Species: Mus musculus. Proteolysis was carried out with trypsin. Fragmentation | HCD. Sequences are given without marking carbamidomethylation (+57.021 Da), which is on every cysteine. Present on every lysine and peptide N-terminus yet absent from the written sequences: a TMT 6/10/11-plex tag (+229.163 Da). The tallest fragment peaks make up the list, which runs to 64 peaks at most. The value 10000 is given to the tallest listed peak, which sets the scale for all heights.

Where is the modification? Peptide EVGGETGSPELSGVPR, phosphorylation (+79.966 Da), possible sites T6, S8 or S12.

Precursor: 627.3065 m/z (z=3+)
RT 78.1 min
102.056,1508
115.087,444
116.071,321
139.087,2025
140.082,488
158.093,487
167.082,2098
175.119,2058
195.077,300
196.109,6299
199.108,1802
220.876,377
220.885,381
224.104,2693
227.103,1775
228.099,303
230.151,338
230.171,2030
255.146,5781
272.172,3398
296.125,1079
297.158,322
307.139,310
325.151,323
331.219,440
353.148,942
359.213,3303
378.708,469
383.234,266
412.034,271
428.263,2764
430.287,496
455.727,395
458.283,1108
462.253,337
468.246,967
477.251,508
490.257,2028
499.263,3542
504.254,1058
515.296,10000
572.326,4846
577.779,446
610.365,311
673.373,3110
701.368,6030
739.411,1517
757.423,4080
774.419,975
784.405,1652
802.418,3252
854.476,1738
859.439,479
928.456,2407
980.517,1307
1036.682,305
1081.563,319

The site is S8, that is, EVGGETGS(ph)PELSGVPR. Compatible with b6 at 802.418 and b7 at 859.439: S8. Not compatible: T6. It is S8, and not S12, that fits y7 at 757.423 and y8 at 854.476.

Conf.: 0.99
Peak assignments:
102.056	imm E
158.093	y1-NH3
175.119	y1
199.108	internal-PE-CO
227.103	internal-PE
230.171	whole tag
255.146	y2-NH3
272.172	y2
331.219	a1
359.213	b1
428.263	y4
430.287	a2
458.283	b2
462.253	y9-H3PO4++
572.326	b4
610.365	y6-H2O
673.373	a5
701.368	b5
739.411	y7-H2O
757.423	y7
774.419	a6
784.405	b6-H2O
802.418	b6
854.476	y8
859.439	b7
928.456	b8-H3PO4
980.517	y10-H3PO4
1081.563	y11-H3PO4